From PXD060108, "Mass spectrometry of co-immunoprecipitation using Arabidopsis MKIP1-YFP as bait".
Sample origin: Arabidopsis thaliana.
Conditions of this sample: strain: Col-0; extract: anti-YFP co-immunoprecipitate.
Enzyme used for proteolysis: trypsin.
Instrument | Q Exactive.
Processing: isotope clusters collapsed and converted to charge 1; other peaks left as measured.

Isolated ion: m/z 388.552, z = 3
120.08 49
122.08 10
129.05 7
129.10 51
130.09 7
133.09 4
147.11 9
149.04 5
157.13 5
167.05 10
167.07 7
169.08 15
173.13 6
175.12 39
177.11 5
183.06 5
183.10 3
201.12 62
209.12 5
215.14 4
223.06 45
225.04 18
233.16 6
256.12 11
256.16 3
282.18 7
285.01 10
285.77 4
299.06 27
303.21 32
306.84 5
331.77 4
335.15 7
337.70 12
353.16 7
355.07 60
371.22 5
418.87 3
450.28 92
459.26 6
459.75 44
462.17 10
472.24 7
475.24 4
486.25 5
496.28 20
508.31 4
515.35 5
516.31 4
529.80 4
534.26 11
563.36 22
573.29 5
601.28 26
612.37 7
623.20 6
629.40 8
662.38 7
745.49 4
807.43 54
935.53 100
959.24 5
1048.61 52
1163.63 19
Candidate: DLKDEIFKR (firm)
Mods: none
Molecular formula: C52H86N14O16
Calculated monoisotopic mass: 1162.6346 Da
Measured neutral mass: 1162.634 Da
Stretches of unproven order: none
Marked peaks: 175.12 is y_1; 303.21 is y_2; 450.28 is y_3; 563.36 is y_4; 282.18 is y_4 2+; 807.43 is y_6; 935.53 is y_7; 1048.61 is y_8; 472.24 is b_4; 601.28 is b_5; 337.70 is y_5-H2O 2+; 459.26 is y_7-H2O 2+; 459.75 is y_7-NH3 2+; 201.12 is a_2; 573.29 is a_5; 1163.63 is prec; 486.25 is int(LKDE); 120.08 is F immonium